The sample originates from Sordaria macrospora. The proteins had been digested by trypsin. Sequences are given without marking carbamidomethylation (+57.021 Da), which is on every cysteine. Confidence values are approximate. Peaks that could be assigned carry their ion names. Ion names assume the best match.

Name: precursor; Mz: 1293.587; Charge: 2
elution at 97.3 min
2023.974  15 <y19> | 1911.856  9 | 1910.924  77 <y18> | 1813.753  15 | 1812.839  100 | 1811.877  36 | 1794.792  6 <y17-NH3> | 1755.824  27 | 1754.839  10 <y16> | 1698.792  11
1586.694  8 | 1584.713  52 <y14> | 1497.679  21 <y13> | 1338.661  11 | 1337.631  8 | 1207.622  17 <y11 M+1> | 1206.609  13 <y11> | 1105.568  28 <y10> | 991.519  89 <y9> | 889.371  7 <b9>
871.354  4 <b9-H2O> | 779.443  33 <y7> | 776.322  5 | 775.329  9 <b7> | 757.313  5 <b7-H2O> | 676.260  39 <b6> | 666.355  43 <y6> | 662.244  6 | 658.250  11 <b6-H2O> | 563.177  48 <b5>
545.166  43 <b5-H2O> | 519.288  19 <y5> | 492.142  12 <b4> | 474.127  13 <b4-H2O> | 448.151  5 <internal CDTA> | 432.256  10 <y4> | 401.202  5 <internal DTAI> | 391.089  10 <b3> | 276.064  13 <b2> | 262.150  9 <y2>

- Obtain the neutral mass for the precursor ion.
  2585.159 Da; that is (m/z − 1.00728) times 2.

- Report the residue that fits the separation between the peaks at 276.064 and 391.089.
  A difference of 115.025 is observed; it matches aspartate (D), residue mass 115.027.

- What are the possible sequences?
  DCDTAIVGGLSCMTNPDIFSGLSR [firm]

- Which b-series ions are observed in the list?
  b2, b3, b4, b5, b6, b7 and b9.